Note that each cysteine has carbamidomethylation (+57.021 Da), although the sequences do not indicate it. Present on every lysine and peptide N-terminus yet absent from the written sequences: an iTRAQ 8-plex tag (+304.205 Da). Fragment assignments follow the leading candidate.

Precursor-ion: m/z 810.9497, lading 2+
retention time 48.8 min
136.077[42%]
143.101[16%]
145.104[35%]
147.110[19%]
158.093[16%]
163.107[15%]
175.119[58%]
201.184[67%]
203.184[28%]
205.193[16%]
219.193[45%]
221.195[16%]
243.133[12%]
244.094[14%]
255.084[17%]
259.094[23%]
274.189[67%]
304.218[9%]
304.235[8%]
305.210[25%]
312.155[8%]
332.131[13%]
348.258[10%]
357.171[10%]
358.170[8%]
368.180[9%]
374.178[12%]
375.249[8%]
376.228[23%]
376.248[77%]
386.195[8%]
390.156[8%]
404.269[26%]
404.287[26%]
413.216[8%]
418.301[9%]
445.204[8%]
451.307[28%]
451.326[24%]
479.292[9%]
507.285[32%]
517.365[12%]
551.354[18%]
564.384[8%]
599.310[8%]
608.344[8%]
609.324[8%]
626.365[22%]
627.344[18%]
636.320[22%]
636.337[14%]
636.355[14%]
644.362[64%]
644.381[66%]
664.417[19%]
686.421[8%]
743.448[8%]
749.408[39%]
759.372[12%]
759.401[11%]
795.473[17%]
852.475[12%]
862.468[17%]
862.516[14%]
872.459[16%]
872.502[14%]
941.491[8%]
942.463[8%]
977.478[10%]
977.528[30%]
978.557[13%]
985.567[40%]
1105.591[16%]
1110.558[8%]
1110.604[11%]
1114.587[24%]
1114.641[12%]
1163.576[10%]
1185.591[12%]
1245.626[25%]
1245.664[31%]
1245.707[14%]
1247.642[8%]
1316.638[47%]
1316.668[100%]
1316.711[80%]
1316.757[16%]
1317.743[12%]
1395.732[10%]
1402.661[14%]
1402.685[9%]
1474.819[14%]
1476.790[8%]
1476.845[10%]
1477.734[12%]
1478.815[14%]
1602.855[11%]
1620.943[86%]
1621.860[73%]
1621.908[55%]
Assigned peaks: {"y1-NH3": 158.093, "y1": 175.119, "y2": 274.189, "a1": 348.258, "b1": 376.248, "a2": 479.292, "b2": 507.285, "a3": 608.344, "y5-H2O": 626.365, "y5-NH3": 627.344, "b3": 636.337, "y5": 644.381, "b4": 749.408, "y6": 759.401, "b5": 862.516, "b6": 977.528, "y8": 985.567, "b7": 1105.591, "y10": 1245.664}
ID: AMELIDQLEVR (firm, 99%)
Monoisotopic mass: 1619.8859 Da; Mass error: -0.7 ppm; Matched intensity: 26%; Cleavages seen: 9 of 10; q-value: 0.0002; Precursor neutral mass: 1619.885 Da; Residues the ladder does not order: L8-E9

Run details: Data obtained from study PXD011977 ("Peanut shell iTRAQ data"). organism=Arachis hypogaea. Sample conditions: run type: fraction series; material: shell; extract: high-pH reversed-phase peptide fraction; itraq channels: mixed treatment conditions. Protein cleavage by trypsin. The instrument in this experiment was TripleTOF 5600.